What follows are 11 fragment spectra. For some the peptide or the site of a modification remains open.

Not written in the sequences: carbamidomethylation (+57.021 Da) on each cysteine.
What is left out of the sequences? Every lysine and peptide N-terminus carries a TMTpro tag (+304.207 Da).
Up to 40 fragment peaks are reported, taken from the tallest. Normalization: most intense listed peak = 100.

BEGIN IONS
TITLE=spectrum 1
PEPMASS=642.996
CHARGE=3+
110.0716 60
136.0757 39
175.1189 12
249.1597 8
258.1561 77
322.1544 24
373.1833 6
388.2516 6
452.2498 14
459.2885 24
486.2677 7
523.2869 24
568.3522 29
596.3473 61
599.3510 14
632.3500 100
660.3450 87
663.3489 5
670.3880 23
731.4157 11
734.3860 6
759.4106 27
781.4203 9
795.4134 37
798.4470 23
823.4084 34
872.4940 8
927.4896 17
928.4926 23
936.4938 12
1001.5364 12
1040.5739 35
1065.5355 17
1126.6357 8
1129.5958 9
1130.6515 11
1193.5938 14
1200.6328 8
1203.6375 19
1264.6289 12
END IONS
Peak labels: imm(H) 110.07, imm(Y) 136.08, y1+ 175.12, y2-CH4SO+ 258.16, y2+ 322.15, y3-CH4SO+ 373.18, b1+ 452.25, b2-CH4SO+ 459.29, y4-CH4SO+ 486.27, b2+ 523.29, b3-CH4SO+ 596.35, y5-CH4SO+ 599.35, a3+ 632.35, b3+ 660.35, y5+ 663.35, y6-CH4SO+ 670.39, y6+ 734.39, b4-CH4SO+ 759.41, a4+ 795.41, y7-CH4SO+ 798.45, b4+ 823.41, b5-CH4SO+ 872.49, y8-CH4SO+ 927.49, b5+ 936.49, b6-CH4SO+ 1001.54, y9-CH4SO+ 1040.57, b6+ 1065.54, b7-CH4SO+ 1129.60, b7+ 1193.59, b8-CH4SO+ 1200.63, y10-CH4SO+ 1203.64, b8+ 1264.63
Putative peptide: M[Oxidation]AHYLEQALLDM[Oxidation]R, high
Order taken from the database: L9-D11

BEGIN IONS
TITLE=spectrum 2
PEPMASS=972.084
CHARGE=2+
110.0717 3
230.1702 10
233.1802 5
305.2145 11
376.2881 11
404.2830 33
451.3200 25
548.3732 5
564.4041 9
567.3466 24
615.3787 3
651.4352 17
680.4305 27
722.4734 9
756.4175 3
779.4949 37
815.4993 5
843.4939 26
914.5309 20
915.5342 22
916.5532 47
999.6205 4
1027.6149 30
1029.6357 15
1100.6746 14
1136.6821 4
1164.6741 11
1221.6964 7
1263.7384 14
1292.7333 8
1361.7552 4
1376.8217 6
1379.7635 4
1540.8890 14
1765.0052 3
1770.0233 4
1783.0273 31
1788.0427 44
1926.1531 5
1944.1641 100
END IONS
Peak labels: imm(H) 110.07, cleaved tag 305.21, a1+ 376.29, b1+ 404.28, y1+ 451.32, y2+ 564.40, b2+ 567.35, y3+ 651.44, b3+ 680.43, y4+ 722.47, y5+ 779.49, a4+ 815.50, b4+ 843.49, b5+ 914.53, b5+ isotope 915.53, y6+ 916.55, a6+ 999.62, b6+ 1027.61, y7+ 1029.64, y8+ 1100.67, a7+ 1136.68, b7+ 1164.67, b8+ 1221.70, y9+ 1263.74, b9+ 1292.73, b10-H2O+ 1361.76, y10+ 1376.82, b10+ 1379.76
Putative peptide: VYLYAIHGASLK, high
Order taken from the database: none

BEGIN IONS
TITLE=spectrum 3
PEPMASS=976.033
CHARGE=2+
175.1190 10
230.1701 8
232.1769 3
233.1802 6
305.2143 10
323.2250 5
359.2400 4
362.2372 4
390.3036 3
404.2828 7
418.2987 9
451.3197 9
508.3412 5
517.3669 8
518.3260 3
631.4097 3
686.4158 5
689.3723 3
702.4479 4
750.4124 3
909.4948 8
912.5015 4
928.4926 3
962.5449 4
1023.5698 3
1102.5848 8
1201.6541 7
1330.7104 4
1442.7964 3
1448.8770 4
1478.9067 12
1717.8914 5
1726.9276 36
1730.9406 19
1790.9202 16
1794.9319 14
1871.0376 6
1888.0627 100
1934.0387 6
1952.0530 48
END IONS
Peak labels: y1+ 175.12, cleaved tag 305.21, y3+ 359.24, b1+ 362.24, b4-CH4SO+ 686.42, b4+ 750.41, y11+ 1102.58, y12+ 1201.65, y14+ 1442.80
Putative peptide: GM[Oxidation]LQVNSGGSVLELAR, fairly high
Order taken from the database: L3-Q4, N6-E13, L14-A15

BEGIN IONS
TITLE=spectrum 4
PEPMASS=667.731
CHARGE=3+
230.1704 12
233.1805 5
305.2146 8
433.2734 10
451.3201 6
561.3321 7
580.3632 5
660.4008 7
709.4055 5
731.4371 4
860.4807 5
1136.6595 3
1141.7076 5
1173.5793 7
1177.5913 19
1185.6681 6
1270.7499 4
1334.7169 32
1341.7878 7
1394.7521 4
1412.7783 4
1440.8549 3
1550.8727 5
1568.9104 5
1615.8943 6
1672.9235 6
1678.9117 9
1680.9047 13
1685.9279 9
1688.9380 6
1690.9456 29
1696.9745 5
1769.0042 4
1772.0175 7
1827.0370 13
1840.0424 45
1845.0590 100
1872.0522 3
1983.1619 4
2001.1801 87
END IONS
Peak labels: cleaved tag 305.21, b1+ 433.27, y1+ 451.32, b2+ 561.33, y2+ 580.36, b3+ 660.40, y3+ 709.41, b4+ 731.44, b5+ 860.48, y4+ 1141.71, y5+ 1270.75, y6+ 1341.79, y7+ 1440.85, b8+ 1550.87, y8+ 1568.91, p+ 2001.18
Putative peptide: QQVAEKEEK, high
Order taken from the database: none

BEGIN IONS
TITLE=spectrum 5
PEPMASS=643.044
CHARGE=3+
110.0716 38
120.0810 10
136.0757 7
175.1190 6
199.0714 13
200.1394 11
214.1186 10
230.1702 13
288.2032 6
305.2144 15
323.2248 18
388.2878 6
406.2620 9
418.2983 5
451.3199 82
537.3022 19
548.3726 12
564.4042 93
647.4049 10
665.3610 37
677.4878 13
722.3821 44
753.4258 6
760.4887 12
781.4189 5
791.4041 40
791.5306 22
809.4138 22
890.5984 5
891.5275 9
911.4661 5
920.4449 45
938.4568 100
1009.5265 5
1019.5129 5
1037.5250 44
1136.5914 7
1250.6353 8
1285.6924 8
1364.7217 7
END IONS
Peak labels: VN internal 214.12, cleaved tag 305.21, b1+ 406.26, y1+ 451.32, b2+ 537.30, y2+ 564.40, b3+ 665.36, y3+ 677.49, b4+ 722.38, a5+ 781.42, b5-H2O+ 791.40, y4+ 791.53, b5+ 809.41, y5+ 890.60, b6-H2O+ 920.44, b6+ 938.46, a7+ 1009.53, b7-H2O+ 1019.51, b7+ 1037.53, b8+ 1136.59, b9+ 1250.64
Putative peptide: TMQGSEVVNILK, high
Order taken from the database: none

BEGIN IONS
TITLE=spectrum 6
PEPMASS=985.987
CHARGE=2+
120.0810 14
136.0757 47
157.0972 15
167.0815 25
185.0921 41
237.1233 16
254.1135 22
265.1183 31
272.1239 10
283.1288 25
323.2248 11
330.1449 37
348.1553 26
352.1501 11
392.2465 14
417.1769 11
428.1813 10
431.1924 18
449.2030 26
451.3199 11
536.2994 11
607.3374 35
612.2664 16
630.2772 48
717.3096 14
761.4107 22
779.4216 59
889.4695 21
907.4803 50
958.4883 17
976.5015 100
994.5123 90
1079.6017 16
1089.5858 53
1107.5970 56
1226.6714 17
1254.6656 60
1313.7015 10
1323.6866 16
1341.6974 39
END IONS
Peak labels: imm(F) 120.08, imm(Y) 136.08, SP-CO internal 157.10, SP-H2O internal 167.08, SP internal 185.09, SPS-H2O internal 254.11, y2-H2O+ 265.12, SPS internal 272.12, y2+ 283.13, PSY-H2O internal 330.14, PSY internal 348.16, SYT internal 352.15, b1+ 392.25, y3-H2O+ 428.18, PSYT internal 449.20, b3+ 536.30, b4+ 607.34, y5-H2O+ 612.27, y5+ 630.28, y6+ 717.31, b6-H2O+ 761.41, b6+ 779.42, b7-H2O+ 889.47, b7+ 907.48, b8-H2O+ 976.50, b8+ 994.51, a9+ 1079.60, b9-H2O+ 1089.59, b9+ 1107.60, a10+ 1226.67, b10+ 1254.67, a11+ 1313.70, b11-H2O+ 1323.69, b11+ 1341.70
Putative peptide: SSGAATQSLFSPSYTY, high
Order taken from the database: S2-G3, A5-T6, P12-Y14, T15-Y16

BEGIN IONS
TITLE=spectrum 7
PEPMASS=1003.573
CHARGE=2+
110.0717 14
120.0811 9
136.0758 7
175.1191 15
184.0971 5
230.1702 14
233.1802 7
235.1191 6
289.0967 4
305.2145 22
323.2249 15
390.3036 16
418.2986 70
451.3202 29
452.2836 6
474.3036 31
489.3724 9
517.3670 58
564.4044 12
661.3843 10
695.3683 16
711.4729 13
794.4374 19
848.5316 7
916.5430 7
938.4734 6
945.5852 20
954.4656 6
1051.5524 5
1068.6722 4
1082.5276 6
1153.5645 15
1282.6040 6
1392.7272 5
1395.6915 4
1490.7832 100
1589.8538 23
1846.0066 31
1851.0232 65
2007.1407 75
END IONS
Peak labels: imm(Y) 136.08, y1+ 175.12, cleaved tag 305.21, a1+ 390.30, b1+ 418.30, y4+ 474.30, a2+ 489.37, b2+ 517.37, y7+ 938.47, y8+ 1051.55, b8+ 1068.67, y12+ 1392.73
Putative peptide: LVPGGQVLWYDSVLR, high
Order taken from the database: G4-V7, W9-D11, S12-L14

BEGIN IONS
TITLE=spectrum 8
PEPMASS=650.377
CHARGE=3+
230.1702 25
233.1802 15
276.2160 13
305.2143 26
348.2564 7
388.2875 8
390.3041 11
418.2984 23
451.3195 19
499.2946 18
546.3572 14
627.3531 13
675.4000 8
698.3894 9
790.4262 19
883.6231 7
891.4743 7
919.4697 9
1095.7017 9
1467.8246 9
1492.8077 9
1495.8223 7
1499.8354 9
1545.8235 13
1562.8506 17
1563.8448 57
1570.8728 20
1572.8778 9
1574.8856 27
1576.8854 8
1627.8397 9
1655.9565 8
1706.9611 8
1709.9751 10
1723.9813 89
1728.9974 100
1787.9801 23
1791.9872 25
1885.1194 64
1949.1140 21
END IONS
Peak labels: cleaved tag 305.21, a1+ 390.30, b1+ 418.30, y1+ 451.32, b2+ 546.36, b3+ 675.40, b4+ 790.43, y2+ 883.62, a5+ 891.47, b5+ 919.47, y4-CH4SO+ 1095.70, y7-CH4SO+ 1467.82, p+ 1949.11
Putative peptide: LQEDEM[Oxidation]KK, fairly high
Order taken from the database: none

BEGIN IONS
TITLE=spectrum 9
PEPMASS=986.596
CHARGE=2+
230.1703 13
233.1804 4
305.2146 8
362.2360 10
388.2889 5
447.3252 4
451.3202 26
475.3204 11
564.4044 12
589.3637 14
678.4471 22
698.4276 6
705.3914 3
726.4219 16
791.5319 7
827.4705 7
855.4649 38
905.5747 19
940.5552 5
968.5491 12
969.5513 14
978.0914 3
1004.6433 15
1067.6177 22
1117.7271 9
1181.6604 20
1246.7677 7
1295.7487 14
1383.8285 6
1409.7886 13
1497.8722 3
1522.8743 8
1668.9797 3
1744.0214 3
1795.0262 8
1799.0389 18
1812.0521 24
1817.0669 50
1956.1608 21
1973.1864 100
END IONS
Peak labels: cleaved tag 305.21, b1+ 362.24, a2+ 447.33, y1+ 451.32, b2+ 475.32, y2+ 564.40, b3+ 589.36, y3+ 678.45, a4+ 698.43, b4+ 726.42, y4+ 791.53, a5+ 827.47, b5+ 855.46, y5+ 905.57, a6+ 940.56, b6+ 968.55, b6+ isotope 969.55, p-NH3++ 978.09, y6+ 1004.64, b7+ 1067.62, y7+ 1117.73, b8+ 1181.66, y8+ 1246.77, y9+ 1383.83, y10+ 1497.87
Putative peptide: GINHEIVNINLK, high
Order taken from the database: none

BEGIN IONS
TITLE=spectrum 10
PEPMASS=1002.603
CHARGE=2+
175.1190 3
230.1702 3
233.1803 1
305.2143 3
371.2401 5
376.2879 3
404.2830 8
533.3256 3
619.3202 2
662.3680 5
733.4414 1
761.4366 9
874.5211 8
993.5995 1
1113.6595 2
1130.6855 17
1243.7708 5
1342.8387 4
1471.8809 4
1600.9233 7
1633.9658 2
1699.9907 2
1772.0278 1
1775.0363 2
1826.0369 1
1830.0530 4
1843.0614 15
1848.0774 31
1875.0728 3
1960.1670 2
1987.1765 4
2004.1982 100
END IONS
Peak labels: y1+ 175.12, cleaved tag 305.21, y3+ 371.24, a1+ 376.29, b1+ 404.28, b2+ 533.33, b3+ 662.37, a4+ 733.44, b4+ 761.44, b5+ 874.52, p-H2O++ 993.60, y7-NH3+ 1113.66, y7+ 1130.69, y8+ 1243.77, y9+ 1342.84, y10+ 1471.88, y11+ 1600.92, b9+ 1633.97, p+ 2004.20
Putative peptide: VEEVIPTKEPVR, high
Order taken from the database: P6-E9, P10-V11

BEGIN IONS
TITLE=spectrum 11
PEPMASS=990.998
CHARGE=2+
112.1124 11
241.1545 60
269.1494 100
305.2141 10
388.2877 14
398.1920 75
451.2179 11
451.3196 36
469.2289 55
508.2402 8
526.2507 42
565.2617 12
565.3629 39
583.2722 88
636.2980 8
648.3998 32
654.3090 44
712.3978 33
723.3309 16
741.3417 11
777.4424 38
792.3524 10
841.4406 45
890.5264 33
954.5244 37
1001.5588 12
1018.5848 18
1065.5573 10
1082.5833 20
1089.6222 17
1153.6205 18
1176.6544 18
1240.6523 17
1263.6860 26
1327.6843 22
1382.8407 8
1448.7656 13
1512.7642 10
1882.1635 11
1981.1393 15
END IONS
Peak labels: no assignments
Putative peptide: none found

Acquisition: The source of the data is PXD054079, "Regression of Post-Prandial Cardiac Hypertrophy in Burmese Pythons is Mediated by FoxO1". Taxon: Python bivittatus. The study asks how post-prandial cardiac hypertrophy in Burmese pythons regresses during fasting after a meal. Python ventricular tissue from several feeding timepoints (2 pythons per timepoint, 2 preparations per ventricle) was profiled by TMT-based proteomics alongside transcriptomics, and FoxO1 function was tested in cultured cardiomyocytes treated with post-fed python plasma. The peptides result from digestion with trypsin. The peptides were measured on Q Exactive HF-X. These are deconvoluted peaks, so an ion of higher charge, the precursor included, can appear at its 1+ m/z.